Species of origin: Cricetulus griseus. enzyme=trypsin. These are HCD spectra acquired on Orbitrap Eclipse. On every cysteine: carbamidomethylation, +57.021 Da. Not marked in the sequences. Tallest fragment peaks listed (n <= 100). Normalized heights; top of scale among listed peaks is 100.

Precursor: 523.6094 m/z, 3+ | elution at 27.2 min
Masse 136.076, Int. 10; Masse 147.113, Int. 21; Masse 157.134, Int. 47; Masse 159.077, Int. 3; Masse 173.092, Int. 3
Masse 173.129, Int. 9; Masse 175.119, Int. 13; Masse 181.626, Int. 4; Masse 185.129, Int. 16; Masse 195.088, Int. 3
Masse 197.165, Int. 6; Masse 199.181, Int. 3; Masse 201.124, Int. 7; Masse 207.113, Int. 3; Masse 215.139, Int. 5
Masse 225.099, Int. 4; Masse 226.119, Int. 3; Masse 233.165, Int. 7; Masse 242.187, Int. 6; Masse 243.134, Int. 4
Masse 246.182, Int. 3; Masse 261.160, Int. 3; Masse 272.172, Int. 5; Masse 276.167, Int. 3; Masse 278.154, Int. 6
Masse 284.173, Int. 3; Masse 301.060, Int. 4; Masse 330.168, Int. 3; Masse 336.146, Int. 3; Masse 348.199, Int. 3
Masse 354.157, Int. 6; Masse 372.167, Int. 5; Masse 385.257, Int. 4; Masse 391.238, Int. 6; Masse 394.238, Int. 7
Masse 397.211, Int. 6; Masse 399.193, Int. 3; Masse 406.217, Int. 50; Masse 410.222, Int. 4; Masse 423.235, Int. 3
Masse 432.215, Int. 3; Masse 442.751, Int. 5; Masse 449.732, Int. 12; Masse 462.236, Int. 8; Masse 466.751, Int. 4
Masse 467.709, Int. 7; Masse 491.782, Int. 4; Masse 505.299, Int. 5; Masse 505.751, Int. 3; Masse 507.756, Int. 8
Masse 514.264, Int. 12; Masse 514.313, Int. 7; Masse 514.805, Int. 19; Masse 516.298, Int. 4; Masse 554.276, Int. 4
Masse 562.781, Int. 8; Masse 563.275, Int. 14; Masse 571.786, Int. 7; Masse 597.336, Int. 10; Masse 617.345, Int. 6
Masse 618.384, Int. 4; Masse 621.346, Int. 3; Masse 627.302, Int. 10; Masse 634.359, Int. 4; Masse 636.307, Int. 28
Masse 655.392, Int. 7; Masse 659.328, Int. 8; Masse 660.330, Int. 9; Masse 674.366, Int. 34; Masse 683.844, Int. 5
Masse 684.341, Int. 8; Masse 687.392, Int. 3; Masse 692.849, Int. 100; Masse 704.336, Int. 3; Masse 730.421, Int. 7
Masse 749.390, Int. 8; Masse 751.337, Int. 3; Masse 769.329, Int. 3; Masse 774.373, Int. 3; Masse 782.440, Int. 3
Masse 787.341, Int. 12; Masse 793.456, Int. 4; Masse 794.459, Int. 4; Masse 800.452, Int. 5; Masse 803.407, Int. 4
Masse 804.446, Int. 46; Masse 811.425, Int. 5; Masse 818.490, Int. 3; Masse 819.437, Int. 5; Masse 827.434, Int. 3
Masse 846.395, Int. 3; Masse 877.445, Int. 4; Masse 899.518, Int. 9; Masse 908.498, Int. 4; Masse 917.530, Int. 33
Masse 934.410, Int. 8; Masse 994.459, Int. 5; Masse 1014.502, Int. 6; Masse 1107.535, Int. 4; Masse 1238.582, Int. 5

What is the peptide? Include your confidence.
AIIEQHQDKDLMK
Probability: 0.99

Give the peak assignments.
147.113 is y1, 278.154 is y2, 391.238 is y3, 634.359 is y5, 749.390 is y6, 877.445 is y7, 1014.502 is y8, 507.756 is y8^2, 571.786 is y9^2, 636.307 is y10^2, 692.849 is y11^2, 462.236 is y11^3, 185.129 is b2, 562.781 is y9-H2O^2, 563.275 is y9-NH3^2, 627.302 is y10-H2O^2, 683.844 is y11-H2O^2, 684.341 is y11-NH3^2, 674.366 is b6-H2O, 803.407 is b7-NH3, 157.134 is a2
Looks chimeric with: FSHGTMPLR, 2+, precursor 523.27. Ions: 175.119 is y1, 372.167 is b3, 385.257 is y3, 516.298 is y4, 617.345 is y5, 811.425 is y7